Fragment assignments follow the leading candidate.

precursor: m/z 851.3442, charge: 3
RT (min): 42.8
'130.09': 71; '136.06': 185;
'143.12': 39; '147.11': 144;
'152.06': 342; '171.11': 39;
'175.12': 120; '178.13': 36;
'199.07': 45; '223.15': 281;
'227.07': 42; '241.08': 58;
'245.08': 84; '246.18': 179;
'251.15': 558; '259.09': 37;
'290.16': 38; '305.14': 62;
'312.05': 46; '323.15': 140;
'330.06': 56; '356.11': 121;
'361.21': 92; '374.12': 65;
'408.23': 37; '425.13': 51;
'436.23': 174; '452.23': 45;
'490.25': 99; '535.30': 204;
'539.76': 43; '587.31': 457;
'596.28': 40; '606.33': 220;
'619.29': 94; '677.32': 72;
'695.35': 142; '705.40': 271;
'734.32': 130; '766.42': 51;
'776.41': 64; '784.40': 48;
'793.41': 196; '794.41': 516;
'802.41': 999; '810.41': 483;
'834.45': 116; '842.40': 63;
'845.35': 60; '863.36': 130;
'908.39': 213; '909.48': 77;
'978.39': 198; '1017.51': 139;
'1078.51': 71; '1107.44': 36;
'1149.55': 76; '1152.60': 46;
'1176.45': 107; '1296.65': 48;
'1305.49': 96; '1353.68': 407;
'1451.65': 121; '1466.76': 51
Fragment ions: [(147.11, "y1 +K"), (246.18, "y2 +V"), (361.21, "y3 +D"), (490.25, "y4 +E"), (619.29, "y5 +E"), (734.32, "y6 +D"), (863.36, "y7 +E"), (978.39, "y8 +D"), (323.15, "b3 +GQH"), (436.23, "b4 +L"), (535.30, "b5 +V"), (606.33, "b6 +A"), (705.40, "b7 +V"), (834.45, "b8 +E"), (1078.51, "b10 +ED"), (539.76, "b10(2+)"), (1149.55, "b11 +A"), (130.09, "y1-17"), (1176.45, "y10-98"), (1305.49, "y11-98"), (305.14, "b3-18"), (408.23, "a4"), (356.11, "internal-EED-18"), (374.12, "internal-EED")]
Leading candidate: GQHLVAVEEDAES[Phospho]EDEDEEDVK [99%]
Molecular formula: C100H155N26O50P; Precursor error: -0.6 ppm; Cleavages seen: 16 of 21; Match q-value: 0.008; Protein match: Nucleophosmin (Npm1, Q61937); Residues: 113-134; Precursor neutral mass: 2551.011 Da; Order not shown by the fragments: G1-H3, E9-D10, E12-E14

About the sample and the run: The sample derives from Mus musculus. The sample: strain: MMTV-PyMT tumour-derived cancer cells; material: cultured tumour epithelial cells; time: 2 days; extract: phosphopeptides (TiO2 enrichment). The protease here was trypsin. Mass spectrometer used: Q Exactive.